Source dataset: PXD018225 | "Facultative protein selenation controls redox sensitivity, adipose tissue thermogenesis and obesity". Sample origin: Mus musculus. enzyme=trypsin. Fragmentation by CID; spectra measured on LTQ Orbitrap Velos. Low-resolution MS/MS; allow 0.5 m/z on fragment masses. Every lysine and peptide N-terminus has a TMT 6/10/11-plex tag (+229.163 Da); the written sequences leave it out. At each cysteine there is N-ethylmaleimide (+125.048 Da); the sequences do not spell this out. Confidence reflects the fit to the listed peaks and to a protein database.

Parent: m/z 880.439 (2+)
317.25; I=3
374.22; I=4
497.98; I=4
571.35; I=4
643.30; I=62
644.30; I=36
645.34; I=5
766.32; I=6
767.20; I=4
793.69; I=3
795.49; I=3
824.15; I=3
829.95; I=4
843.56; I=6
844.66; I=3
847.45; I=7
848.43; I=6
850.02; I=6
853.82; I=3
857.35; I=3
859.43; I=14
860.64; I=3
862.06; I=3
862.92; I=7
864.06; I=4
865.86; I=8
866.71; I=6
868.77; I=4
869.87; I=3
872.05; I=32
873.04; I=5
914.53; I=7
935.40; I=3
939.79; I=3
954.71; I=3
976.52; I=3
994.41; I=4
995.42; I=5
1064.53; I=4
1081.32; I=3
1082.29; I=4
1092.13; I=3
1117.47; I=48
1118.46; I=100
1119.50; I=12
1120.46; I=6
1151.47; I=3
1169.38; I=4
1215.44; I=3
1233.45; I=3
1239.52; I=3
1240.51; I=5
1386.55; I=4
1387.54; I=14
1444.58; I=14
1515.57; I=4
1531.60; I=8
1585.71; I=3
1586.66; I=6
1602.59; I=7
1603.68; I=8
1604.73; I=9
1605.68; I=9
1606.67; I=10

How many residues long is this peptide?
15 residues long.

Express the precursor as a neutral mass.
It is 1758.863 Da, since (m/z − 1.00728) × 2 gives that value.

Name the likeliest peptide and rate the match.
#1 SGPGDGFFSSAFQAR, 99%

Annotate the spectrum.
mz,ion
766.32,y7
1117.47,y10
317.25,b1
643.30,b5
847.45,b7
994.41,b8
1081.32,b9
1239.52,b11
1585.71,b14
1215.44,y11-NH3
976.52,b8-H2O

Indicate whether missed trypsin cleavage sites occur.
None present.

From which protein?
Protein O-mannosyl-transferase 2 (Pomt2, Q8BGQ4), residues 378 to 392.

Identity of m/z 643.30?
m/z 643.30 is assigned as b5, that is, the first 5 residues (SGPGD), charge 1+.